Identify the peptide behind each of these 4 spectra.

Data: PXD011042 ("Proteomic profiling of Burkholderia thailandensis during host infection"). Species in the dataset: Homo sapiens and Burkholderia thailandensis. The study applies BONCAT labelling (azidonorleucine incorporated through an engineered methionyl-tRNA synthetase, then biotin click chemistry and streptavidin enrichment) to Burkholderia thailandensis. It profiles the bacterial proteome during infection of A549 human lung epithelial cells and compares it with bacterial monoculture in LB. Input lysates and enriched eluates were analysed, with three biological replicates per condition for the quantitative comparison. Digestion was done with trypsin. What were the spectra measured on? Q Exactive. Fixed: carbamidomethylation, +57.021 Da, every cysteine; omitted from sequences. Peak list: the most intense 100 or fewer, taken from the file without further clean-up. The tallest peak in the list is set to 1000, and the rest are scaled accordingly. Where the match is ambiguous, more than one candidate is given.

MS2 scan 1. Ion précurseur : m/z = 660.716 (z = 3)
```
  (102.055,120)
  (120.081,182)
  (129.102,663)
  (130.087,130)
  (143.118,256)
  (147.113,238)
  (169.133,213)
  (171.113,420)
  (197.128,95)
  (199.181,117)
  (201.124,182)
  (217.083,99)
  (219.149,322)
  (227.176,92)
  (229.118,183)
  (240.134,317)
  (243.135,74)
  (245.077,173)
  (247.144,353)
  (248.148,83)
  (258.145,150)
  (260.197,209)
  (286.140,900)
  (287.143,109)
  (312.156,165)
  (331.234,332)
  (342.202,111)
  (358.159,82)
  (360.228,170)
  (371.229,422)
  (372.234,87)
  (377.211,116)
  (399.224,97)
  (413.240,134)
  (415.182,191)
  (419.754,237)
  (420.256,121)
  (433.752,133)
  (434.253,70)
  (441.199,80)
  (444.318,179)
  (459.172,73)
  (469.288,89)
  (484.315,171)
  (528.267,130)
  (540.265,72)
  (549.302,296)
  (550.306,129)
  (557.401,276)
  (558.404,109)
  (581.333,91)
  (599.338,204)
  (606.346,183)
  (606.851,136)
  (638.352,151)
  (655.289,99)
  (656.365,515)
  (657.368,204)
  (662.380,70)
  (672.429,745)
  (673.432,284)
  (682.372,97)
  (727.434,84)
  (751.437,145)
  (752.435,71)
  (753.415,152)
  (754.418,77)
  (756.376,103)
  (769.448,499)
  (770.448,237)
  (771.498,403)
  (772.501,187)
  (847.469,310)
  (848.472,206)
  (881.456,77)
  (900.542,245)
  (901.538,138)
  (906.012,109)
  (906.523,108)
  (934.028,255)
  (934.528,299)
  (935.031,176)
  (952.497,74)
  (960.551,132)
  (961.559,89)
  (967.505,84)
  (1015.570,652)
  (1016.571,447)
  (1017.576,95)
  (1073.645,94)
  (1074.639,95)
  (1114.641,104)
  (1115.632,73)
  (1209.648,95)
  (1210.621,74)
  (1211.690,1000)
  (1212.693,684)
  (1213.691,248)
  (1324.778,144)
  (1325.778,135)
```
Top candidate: LGDLEKLPVDEVDLLALK
Confidence in the match: very strong
Alternative assignments: none close
Taxon: Burkholderia thailandensis
Fragment annotation: 147.113 [y1]; 260.197 [y2]; 331.234 [y3]; 444.318 [y4]; 557.401 [y5]; 672.429 [y6]; 771.498 [y7]; 900.542 [y8]; 1015.570 [y9]; 1114.641 [y10]; 1211.690 [y11]; 606.346 [y11^2+]; 1324.778 [y12]; 934.028 [y17^2+]; 171.113 [b2]; 286.140 [b3]; 399.224 [b4]; 528.267 [b5]; 656.365 [b6]; 769.448 [b7]; 433.752 [b8^2+]; 1209.648 [b11]; 129.102 [y1-18]; 130.087 [y1-17]; 549.302 [y10-17^2+]; 638.352 [b6-18]; 751.437 [b7-18]; 143.118 [a2]; 258.145 [a3]; 371.229 [a4]; 169.133 [int PV-28]; 197.128 [int PV]; 199.181 [int LL-28]; 201.124 [int DL-28]; 217.083 [int DE-28]; 227.176 [int LL]; 229.118 [int DL]; 243.135 [int LE]; 245.077 [int DE]; 312.156 [int PVD]; 342.202 [int DLL]; 358.159 [int DLE]; 413.240 [int DLLA]; 415.182 [int GDLE]; 441.199 [int PVDE]; 459.172 [int DEVD]; 484.315 [int LEKL]; 540.265 [int PVDEV]; 655.289 [int PVDEVD]; 102.055 [imm E]; 287.143 [b3 isotope]; 372.234 [a4 isotope]; 434.253 [b8^2+ isotope]; 558.404 [y5 isotope]; 606.851 [y11^2+ isotope]; 657.368 [b6 isotope]; 673.432 [y6 isotope]; 752.435 [b7-18 isotope]; 770.448 [b7 isotope]; 772.501 [y7 isotope]; 901.538 [y8 isotope]; 934.528 [y17^2+ isotope]; 935.031 [y17^2+ 2nd isotope]; 1016.571 [y9 isotope]; 1017.576 [y9 2nd isotope]; 1212.693 [y11 isotope]; 1213.691 [y11 2nd isotope]; 1325.778 [y12 isotope]

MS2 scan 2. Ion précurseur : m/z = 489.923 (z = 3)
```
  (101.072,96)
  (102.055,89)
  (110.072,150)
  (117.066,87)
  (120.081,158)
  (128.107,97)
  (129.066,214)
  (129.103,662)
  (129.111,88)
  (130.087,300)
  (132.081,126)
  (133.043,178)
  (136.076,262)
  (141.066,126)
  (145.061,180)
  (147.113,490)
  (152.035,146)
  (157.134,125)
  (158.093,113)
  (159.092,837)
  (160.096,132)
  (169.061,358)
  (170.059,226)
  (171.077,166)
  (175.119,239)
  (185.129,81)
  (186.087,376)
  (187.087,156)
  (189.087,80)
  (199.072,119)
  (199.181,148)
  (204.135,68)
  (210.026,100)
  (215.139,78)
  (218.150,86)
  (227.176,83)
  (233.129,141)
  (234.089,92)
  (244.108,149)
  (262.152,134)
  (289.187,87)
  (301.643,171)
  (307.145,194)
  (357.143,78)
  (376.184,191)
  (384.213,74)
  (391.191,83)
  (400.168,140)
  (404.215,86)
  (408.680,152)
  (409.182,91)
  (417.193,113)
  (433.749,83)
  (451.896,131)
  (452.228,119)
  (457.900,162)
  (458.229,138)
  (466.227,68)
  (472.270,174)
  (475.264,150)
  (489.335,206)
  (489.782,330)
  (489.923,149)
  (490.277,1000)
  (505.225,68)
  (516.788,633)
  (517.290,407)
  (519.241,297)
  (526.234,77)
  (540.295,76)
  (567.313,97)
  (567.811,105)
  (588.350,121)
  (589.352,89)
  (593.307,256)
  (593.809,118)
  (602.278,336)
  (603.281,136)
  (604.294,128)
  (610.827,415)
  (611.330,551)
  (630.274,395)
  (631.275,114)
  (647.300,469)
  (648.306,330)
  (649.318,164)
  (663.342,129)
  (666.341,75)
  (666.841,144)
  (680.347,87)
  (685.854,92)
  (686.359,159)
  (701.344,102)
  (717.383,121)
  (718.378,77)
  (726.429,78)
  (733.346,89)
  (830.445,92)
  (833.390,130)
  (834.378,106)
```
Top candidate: PYQHIKVPEGGDK
Confidence in the match: very strong
Alternative assignments: none close
Taxon: Burkholderia thailandensis
Fragment annotation: 147.113 [y1]; 376.184 [y4]; 505.225 [y5]; 602.278 [y6]; 301.643 [y6^2+]; 701.344 [y7]; 540.295 [y10^2+]; 685.854 [y12^2+]; 526.234 [b4]; 384.213 [b6^2+]; 433.749 [b7^2+]; 129.103 [y1-18]; 130.087 [y1-17]; 244.108 [y5-18^2+]; 233.129 [a2]; 489.923 [precursor^3+]; 101.072 [imm Q]; 102.055 [imm E]; 110.072 [imm H]; 136.076 [imm Y]; 603.281 [y6 isotope]

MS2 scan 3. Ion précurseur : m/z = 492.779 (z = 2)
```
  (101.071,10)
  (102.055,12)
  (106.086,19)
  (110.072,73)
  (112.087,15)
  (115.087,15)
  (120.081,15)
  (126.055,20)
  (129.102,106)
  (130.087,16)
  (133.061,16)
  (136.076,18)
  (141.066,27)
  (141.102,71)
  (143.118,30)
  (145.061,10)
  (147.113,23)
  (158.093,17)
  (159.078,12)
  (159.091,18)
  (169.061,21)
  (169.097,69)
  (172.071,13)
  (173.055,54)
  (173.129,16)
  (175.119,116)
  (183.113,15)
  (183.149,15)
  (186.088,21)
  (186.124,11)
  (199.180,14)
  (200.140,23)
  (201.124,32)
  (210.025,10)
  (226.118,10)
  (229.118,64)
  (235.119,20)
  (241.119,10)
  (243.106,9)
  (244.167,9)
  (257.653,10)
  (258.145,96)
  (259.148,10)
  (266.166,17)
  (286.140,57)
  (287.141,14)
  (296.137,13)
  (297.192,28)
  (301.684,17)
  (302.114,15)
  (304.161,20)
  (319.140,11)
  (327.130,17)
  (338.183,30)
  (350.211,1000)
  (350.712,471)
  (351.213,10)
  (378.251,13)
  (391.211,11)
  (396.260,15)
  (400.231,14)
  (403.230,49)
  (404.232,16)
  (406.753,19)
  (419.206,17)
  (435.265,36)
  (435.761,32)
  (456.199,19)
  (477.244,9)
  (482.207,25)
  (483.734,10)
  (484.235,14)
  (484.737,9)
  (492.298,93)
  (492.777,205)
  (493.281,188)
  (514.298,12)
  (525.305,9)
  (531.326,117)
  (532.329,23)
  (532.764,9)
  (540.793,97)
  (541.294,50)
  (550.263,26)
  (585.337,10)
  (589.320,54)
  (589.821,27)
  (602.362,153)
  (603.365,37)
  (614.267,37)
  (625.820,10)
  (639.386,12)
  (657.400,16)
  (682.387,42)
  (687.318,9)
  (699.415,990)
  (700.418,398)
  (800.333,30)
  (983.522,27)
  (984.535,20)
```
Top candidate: DGIPAKVER
Confidence in the match: very strong
Alternative assignments: none close
Taxon: Burkholderia thailandensis
Fragment annotation: 175.119 [y1]; 304.161 [y2]; 403.230 [y3]; 531.326 [y4]; 266.166 [y4^2+]; 602.362 [y5]; 301.684 [y5^2+]; 699.415 [y6]; 350.211 [y6^2+]; 406.753 [y7^2+]; 435.265 [y8^2+]; 173.055 [b2]; 286.140 [b3]; 158.093 [y1-17]; 514.298 [y4-17]; 257.653 [y4-17^2+]; 585.337 [y5-17]; 682.387 [y6-17]; 145.061 [a2]; 258.145 [a3]; 492.777 [precursor^2+]; 141.102 [int PA-28]; 169.097 [int PA]; 200.140 [int AK]; 201.124 [int VE-28]; 229.118 [int VE]; 297.192 [int PAK]; 396.260 [int PAKV]; 525.305 [int PAKVE]; 102.055 [imm E]; 112.087 [imm R-17]; 259.148 [a3 isotope]; 287.141 [b3 isotope]; 350.712 [y6^2+ isotope]; 351.213 [y6^2+ 2nd isotope]; 404.232 [y3 isotope]; 493.281 [precursor^2+ isotope]; 532.329 [y4 isotope]; 603.365 [y5 isotope]; 700.418 [y6 isotope]

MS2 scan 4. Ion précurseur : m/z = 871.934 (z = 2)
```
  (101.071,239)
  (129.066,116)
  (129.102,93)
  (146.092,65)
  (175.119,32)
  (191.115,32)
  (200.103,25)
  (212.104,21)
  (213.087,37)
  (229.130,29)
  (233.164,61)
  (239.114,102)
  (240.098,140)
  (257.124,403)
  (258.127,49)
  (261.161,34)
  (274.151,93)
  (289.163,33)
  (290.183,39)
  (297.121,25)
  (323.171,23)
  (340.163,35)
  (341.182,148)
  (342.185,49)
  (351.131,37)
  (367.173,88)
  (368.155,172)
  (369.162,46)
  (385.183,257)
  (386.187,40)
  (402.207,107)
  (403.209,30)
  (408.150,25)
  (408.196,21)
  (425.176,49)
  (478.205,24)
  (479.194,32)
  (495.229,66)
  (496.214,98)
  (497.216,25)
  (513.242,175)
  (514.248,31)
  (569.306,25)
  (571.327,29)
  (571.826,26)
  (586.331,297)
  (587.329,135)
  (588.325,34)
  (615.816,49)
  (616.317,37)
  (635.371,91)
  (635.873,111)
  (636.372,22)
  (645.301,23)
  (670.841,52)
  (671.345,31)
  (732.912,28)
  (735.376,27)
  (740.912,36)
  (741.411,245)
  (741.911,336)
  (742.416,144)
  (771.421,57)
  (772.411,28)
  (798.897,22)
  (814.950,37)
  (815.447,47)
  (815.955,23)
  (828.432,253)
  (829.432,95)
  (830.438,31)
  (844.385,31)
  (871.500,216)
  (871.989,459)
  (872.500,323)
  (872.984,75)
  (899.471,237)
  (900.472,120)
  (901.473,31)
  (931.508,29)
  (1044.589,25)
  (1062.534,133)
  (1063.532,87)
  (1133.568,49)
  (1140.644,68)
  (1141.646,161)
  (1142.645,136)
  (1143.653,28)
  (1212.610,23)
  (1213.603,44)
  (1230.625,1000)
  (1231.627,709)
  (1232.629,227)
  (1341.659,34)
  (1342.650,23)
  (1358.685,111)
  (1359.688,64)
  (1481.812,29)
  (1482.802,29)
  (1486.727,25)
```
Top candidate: GAQQQPAYAGGQPSLNR
Confidence in the match: very strong
Alternative assignments: none close
Taxon: Burkholderia thailandensis
Fragment annotation: 175.119 [y1]; 289.163 [y2]; 586.331 [y5]; 771.421 [y7]; 828.432 [y8]; 899.471 [y9]; 1062.534 [y10]; 1133.568 [y11]; 1230.625 [y12]; 615.816 [y12^2+]; 1358.685 [y13]; 1486.727 [y14]; 129.066 [b2]; 257.124 [b3]; 385.183 [b4]; 513.242 [b5]; 844.385 [b8]; 569.306 [y5-17]; 1212.610 [y12-18]; 1213.603 [y12-17]; 1341.659 [y13-17]; 670.841 [y13-18^2+]; 798.897 [y15-18^2+]; 239.114 [b3-18]; 240.098 [b3-17]; 367.173 [b4-18]; 368.155 [b4-17]; 495.229 [b5-18]; 496.214 [b5-17]; 101.071 [a2]; 229.130 [a3]; 200.103 [int AQ]; 340.163 [int GGQP]; 258.127 [b3 isotope]; 369.162 [b4-17 isotope]; 386.187 [b4 isotope]; 497.216 [b5-17 isotope]; 514.248 [b5 isotope]; 587.329 [y5 isotope]; 616.317 [y12^2+ isotope]; 671.345 [y13-18^2+ isotope]; 829.432 [y8 isotope]; 830.438 [y8 2nd isotope]; 900.472 [y9 isotope]; 901.473 [y9 2nd isotope]; 1063.532 [y10 isotope]; 1231.627 [y12 isotope]; 1232.629 [y12 2nd isotope]; 1359.688 [y13 isotope]